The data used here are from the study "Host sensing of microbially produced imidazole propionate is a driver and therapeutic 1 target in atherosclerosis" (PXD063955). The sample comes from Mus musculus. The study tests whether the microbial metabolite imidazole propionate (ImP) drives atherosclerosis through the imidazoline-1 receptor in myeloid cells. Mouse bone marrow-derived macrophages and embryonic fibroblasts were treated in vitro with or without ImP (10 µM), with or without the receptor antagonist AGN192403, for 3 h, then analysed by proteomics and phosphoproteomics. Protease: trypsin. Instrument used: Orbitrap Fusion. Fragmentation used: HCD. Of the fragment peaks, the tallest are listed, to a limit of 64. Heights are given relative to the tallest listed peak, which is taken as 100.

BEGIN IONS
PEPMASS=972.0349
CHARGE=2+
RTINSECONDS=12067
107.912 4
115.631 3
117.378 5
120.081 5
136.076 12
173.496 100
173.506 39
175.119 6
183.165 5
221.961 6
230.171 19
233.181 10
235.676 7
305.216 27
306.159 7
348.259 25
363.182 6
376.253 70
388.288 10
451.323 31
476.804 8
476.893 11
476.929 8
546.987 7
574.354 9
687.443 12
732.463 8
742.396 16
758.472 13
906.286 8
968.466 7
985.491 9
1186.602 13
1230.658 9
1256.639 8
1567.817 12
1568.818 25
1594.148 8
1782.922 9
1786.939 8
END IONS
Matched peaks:
451.323  y1 +K[TMTpro]
742.396  y3 +C[Carbamidomethyl]M
985.491  y5 +EN
1256.639  y8 +ASL
1567.817  y11 +PTL
376.253  b1 +[TMTpro]-A
574.354  b3 +PT
687.443  b4 +L
758.472  b5 +A
968.466  y5-NH3
348.259  a1
305.216  tag ion
Best match: [TMTpro]-APTLASLENC[Carbamidomethyl]MK[TMTpro] [99%]
Chemical formula: C71[13C]14H145N17[15N]4O25S2; Calculated mass: 1942.0513 Da; Bond coverage: 7 of 11; From protein: Translocation protein SEC63 homolog (Sec63, Q8VHE0); Residues: 357-368; Neutral mass: 1942.055 Da; Residues whose order the peaks leave open: P2-T3, S6-L7, E8-N9, C10-M11